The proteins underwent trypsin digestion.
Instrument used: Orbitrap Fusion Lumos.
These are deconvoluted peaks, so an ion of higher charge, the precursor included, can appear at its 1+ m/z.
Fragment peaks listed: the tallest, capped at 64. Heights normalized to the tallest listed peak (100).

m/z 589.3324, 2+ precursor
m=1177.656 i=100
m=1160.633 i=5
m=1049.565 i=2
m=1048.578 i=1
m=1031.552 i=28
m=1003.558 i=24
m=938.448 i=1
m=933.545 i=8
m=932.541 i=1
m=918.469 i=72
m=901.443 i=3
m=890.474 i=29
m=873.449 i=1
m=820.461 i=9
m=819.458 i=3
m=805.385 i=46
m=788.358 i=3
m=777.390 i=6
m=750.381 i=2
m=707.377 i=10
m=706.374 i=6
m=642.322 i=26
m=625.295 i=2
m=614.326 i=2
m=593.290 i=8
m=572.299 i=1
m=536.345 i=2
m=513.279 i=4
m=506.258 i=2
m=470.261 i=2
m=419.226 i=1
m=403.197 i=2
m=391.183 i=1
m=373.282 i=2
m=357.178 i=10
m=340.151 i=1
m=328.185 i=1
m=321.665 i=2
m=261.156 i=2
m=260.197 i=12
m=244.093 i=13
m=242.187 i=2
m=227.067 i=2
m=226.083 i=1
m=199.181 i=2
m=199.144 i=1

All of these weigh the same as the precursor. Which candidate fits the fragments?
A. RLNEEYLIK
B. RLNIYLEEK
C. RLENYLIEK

A, sequence RLNEEYLIK. The b and y ion matches total 10 for A, 1 for B and 2 for C.

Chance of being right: 99%
Ion assignments: NE-H2O internal = 226.083; y_2-H2O = 242.187; NE internal = 244.093; y_2 = 260.197; b_5^2 = 321.665; LNE internal = 357.178; y_3 = 373.282; b_6^2 = 403.197; b_4 = 513.279; y_4 = 536.345; a_5 = 614.326; b_5-NH3 = 625.295; b_5 = 642.322; a_6 = 777.390; b_6-NH3 = 788.358; b_6 = 805.385; a_7 = 890.474; b_7-NH3 = 901.443; b_7 = 918.469; a_8 = 1003.558; b_8 = 1031.552; precursor = 1177.656